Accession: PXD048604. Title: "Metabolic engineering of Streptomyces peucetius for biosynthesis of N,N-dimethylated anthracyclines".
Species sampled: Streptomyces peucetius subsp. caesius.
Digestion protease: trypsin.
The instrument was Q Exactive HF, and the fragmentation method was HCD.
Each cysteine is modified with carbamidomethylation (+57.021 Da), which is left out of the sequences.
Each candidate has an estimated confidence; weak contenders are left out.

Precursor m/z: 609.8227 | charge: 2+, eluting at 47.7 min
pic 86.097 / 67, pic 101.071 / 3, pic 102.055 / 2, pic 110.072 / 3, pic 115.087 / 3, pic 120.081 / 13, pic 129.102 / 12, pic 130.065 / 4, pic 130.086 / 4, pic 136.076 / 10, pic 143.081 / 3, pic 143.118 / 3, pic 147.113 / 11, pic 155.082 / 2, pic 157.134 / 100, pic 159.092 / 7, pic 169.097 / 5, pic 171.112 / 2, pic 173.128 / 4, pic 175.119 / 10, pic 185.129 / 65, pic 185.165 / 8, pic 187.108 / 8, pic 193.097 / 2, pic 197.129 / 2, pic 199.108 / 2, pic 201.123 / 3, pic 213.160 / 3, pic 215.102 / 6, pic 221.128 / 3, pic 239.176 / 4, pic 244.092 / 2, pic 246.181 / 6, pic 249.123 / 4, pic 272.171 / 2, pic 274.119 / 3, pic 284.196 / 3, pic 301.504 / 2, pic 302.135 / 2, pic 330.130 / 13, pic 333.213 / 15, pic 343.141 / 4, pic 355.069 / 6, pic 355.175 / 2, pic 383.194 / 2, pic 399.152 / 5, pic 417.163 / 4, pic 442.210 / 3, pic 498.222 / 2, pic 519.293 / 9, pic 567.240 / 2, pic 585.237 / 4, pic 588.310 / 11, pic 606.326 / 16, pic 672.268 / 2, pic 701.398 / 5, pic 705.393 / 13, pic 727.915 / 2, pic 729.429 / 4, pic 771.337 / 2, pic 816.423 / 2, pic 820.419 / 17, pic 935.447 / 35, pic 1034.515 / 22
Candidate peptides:
- ALVDDVSWSVK, 0.99
Chemical formula: C55H87N13O18
Calculated monoisotopic mass: 1217.6292 Da
Mass error: +1.3 ppm
Backbone bonds with an ion: 9 of 10
Protein: ABC transporter ATP-binding protein (OGH68_07805, A0ABY6I341)
Protein positions: 18-28
Species: Streptomyces peucetius
Peak annotations:
  157.134 a(2)
  86.097 imm. L/I
  185.129 b(2)
  935.447 y(8)
  1034.515 y(9)
  820.419 y(7)
  606.326 y(5)
  333.213 y(3)
  330.130 int VDD
  705.393 y(6)
  129.102 y(1)-H2O
  588.310 y(5)-H2O
  147.113 y(1)
  519.293 y(4)
  185.165 int LV-CO
  187.108 int VS
  159.092 imm. W
  215.102 int VD
  246.181 y(2)
  169.097 int VS-H2O
  130.086 y(1)-NH3
  417.163 int DDVS
  213.160 int LV
  284.196 b(3)
  274.119 int SW
  302.135 int DVS